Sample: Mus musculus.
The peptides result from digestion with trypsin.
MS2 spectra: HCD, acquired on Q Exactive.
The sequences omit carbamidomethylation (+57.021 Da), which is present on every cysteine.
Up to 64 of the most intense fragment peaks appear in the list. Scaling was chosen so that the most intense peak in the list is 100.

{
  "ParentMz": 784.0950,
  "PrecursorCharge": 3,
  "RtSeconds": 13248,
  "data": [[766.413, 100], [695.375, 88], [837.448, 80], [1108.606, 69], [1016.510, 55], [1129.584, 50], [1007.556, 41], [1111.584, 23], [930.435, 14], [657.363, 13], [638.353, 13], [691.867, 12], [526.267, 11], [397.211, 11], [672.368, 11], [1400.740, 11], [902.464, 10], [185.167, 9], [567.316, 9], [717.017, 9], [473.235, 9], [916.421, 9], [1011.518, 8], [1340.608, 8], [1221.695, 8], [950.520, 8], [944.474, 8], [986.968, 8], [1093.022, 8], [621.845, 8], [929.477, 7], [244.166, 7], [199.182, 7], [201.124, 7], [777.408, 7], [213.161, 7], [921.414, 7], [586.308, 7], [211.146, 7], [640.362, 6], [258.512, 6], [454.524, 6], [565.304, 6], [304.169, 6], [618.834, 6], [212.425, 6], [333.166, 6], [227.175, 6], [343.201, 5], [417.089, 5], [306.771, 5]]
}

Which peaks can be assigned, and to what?
mz,ion
397.211,y3+ +SYK
567.316,y4+ +K[Acetyl]
638.353,y5+ +A
695.375,y6+ +G
766.413,y7+ +A
837.448,y8+ +A
1007.556,y10+ +GL
1108.606,y11+ +T
1221.695,y12+ +I
657.363,b6+
902.464,b9+ +STG
1016.510,b10+ +N
1129.584,b11+ +I
1400.740,b14+ +ITG
526.267,b5-H2O+
1111.584,b11-H2O+
199.182,internal II-CO
201.124,internal IS
211.146,internal PL
227.175,internal II
343.201,internal TGLA

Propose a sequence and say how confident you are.
EPLFGISTGNIITGLAAGAK[Acetyl]SYK
ID confidence: high, 90%

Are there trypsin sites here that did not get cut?
No.

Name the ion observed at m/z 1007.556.
Identity of m/z 1007.556: y10+ - the last 10 residues (GLAAGAKSYK), charge 1+.

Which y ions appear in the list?
y3, y4, y5, y6, y7, y8, y10, y11 and y12.